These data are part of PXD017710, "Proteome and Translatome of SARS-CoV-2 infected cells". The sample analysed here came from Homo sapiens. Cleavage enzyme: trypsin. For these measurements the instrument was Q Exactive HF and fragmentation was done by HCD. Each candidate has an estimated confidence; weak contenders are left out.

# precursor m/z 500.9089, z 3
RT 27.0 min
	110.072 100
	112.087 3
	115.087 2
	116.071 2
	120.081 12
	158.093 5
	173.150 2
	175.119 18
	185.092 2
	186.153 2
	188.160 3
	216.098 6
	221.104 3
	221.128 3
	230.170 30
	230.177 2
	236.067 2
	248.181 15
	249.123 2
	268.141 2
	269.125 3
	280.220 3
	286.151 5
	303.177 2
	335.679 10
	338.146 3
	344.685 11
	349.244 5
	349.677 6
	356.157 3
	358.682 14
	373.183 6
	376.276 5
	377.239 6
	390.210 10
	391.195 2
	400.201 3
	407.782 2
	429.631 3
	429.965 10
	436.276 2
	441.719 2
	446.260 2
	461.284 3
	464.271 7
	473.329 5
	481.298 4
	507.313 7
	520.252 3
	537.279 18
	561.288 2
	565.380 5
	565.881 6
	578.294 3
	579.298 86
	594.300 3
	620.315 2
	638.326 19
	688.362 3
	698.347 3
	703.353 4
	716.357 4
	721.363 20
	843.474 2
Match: [+229.1629]-FSDHM[+15.9949]TFSQR [firm]
Mods: a TMT 6/10/11-plex tag on the N-terminus and oxidation on M5
Chemical formula: C62[13C]4H98N17[15N]O20S
Calculated monoisotopic mass: 1499.7030 Da
Error: +1.2 ppm
Matched intensity: 74%
Cleavages seen: 9 of 9
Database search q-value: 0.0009
Protein: UDP-glucuronosyltransferase 1A6 (UGT1A6, P19224)
Neutral mass: 1499.705 Da
Residues whose order the peaks leave open: none
Explained peaks:
110.072	imm. H
579.298	b3
230.170	tag ion
721.363	y6-CH4SO
638.326	y5
175.119	y1
537.279	y4
358.682	b4++
120.081	imm. F
390.210	y3
464.271	b2
216.098	int. SQ
377.239	b1
373.183	y3-NH3
349.677	b4-H2O++
286.151	y2-NH3
158.093	y1-NH3
349.244	a1
716.357	b4
221.128	int. TF-CO
112.087	imm. R-NH3
520.252	y4-NH3
698.347	b4-H2O
688.362	a4
620.315	y5-H2O
446.260	b2-H2O
561.288	b3-H2O
303.177	y2
249.123	int. TF
436.276	a2